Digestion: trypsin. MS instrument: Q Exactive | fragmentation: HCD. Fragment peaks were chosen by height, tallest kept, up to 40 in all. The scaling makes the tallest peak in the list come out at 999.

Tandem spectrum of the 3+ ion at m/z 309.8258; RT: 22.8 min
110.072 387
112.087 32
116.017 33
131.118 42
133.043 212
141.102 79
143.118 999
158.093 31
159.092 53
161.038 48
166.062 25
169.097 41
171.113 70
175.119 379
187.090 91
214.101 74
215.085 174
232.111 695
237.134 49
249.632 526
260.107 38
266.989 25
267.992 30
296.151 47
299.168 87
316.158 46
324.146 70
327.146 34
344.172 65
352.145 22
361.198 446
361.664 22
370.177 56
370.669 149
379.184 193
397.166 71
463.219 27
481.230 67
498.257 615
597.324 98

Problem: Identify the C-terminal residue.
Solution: The residue is arginine (R).

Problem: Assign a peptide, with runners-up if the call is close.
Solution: GLC(+57.02)VHWR (99%)

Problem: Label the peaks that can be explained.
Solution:
  110.072 imm(H)
  112.087 imm(R-NH3)
  133.043 imm(C(cam))
  143.118 a2
  158.093 y1-NH3
  159.092 imm(W)
  171.113 b2
  175.119 y1
  232.111 int. C(+57.02)V-CO
  237.134 int. VH
  249.632 y3(2+)
  260.107 int. C(+57.02)V
  296.151 int. HW-CO
  299.168 y4(2+)
  324.146 int. HW
  344.172 y2-NH3
  361.198 y2
  370.669 y5-NH3(2+)
  379.184 y5(2+)
  397.166 int. C(+57.02)VH
  481.230 y3-NH3
  498.257 y3
  597.324 y4

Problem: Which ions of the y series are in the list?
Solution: y1, y2, y3, y4 and y5.

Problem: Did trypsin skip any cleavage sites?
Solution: No missed sites.